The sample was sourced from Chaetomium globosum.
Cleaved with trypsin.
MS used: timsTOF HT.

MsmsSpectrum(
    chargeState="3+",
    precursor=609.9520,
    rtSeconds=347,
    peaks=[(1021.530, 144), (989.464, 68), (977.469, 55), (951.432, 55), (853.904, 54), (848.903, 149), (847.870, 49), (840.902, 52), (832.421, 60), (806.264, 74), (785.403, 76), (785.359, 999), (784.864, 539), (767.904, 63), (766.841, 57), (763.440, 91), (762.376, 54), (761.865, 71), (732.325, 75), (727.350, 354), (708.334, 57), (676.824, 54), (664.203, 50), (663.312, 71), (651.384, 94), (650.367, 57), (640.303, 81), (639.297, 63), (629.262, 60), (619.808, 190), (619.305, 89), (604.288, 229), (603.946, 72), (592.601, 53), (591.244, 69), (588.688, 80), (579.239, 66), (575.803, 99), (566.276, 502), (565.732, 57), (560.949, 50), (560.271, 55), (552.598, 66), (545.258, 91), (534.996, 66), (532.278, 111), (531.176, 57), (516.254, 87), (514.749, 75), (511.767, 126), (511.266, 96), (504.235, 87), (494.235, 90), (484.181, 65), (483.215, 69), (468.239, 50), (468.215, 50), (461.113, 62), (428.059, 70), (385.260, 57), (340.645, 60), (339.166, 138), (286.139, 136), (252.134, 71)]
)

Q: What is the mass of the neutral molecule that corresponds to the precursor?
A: That works out to 1826.834 Da: (m/z − 1.00728) × 3.

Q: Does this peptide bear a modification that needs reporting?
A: No modification to report.

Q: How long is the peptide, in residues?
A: It has 15 residues.

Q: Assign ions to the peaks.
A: 650.367 = y(5), 763.440 = y(6) +I, 1021.530 = y(8) +EE, 511.266 = y(8)++, 619.305 = y(10)++ +SE, 676.824 = y(11)++ +D, 727.350 = y(12)++ +T, 784.864 = y(13)++ +D, 848.903 = y(14)++ +K, 566.276 = y(14)+++, 591.244 = b(5), 732.325 = b(12)++, 603.946 = precursor-H2O+++, 604.288 = precursor-NH3+++, 785.359 = y(13)++ isotope

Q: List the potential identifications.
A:
- MKDTDSEEEIREAFK, probability 0.99